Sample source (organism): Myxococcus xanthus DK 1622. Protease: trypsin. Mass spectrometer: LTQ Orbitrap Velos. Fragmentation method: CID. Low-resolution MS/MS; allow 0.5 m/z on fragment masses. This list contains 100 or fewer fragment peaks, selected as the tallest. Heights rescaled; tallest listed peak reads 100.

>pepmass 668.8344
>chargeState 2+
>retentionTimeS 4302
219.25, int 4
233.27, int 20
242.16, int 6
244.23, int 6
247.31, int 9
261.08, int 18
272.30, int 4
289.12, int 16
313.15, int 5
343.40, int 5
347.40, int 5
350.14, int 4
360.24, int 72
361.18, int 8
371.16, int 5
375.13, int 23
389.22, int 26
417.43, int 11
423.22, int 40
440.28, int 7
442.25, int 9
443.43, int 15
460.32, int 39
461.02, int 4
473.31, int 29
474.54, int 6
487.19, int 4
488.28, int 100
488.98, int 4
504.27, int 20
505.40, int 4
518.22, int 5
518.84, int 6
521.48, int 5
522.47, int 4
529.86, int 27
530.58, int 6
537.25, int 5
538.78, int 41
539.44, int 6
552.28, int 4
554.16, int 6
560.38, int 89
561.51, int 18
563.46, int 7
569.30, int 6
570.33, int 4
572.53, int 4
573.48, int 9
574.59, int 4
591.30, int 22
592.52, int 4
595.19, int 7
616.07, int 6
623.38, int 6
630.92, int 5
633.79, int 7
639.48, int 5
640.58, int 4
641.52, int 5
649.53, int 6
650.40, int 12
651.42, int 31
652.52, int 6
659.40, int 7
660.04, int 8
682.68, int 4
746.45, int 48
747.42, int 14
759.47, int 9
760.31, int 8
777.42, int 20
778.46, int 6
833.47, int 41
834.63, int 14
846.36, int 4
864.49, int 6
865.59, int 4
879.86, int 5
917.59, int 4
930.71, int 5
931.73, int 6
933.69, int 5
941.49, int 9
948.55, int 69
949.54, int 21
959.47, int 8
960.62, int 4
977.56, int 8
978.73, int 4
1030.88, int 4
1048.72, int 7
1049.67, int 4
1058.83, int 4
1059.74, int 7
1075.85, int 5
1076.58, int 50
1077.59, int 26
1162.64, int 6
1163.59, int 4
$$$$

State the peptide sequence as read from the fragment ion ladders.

The precursor, m/z 668.8344 with charge state 2+, has neutral mass 1335.654 Da.

y ladder as read from the C-terminus, with water plus a proton (19.018) as the base:
y2 289.12: +270.10 = a gap that could be N + R
y3 360.24: +71.12 = A
y4 473.31: +113.07 = L/I
y5 560.38: +87.07 = S
y6 746.45: +186.07 = W
y7 833.47: +87.02 = S
y8 948.55: +115.08 = D
y9 1076.58: +128.03 = K/Q
Subtract the last y ion from the whole peptide (MH+): 260.08 = a gap that could be E + M, or F + L/I, or L/I + M(+15.99), or P + Y

b series, reading in from the N-terminus, initial value a proton (1.007):
b2 261.08: +260.07 = a gap that could be E + M, or F + L/I, or L/I + M(+15.99), or P + Y
b3 389.22: +128.14 = K/Q
b4 504.27: +115.05 = D
b5 591.30: +87.03 = S
b6 777.42: +186.12 = W
b7 864.49: +87.07 = S
b8 977.56: +113.07 = L/I
b10 1162.64: +185.08 = a gap that could be A + N, or G + K/Q
Delta mass, final b ion to full peptide (MH+ minus water): 156.01 = R

b 1162.64 plus y 289.12 differs from the neutral mass plus two protons by 114.09 = N

What the steps support is [260.07](K/Q)DSWSLANR; they leave the rest open. I and L are not distinguished.

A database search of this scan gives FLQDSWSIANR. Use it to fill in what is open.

- FL: calculated 260.152, observed 260.07
Total: 1335.657 Da calculated, 1335.654 Da from the precursor.

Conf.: 99%
Peak labels: 233.27 a2; 261.08 b2; 289.12 y2; 360.24 y3; 371.16 b3-H2O; 389.22 b3; 417.43 y7^2+; 473.31 y4; 487.19 b4-NH3; 504.27 b4; 505.40 b4 iso1; 529.86 y9-H2O^2+; 538.78 y9^2+; 560.38 y5; 561.51 y5 iso1; 591.30 b5; 746.45 y6; 747.42 y6 iso1; 759.47 b6-H2O; 777.42 b6; 778.46 b6 iso1; 833.47 y7; 834.63 y7 iso1; 846.36 b7-H2O; 864.49 b7; 865.59 b7 iso1; 948.55 y8; 949.54 y8 iso1; 959.47 b8-H2O; 977.56 b8; 978.73 b8 iso1; 1076.58 y9; 1077.59 y9 iso1; 1162.64 b10; 1163.59 b10 iso1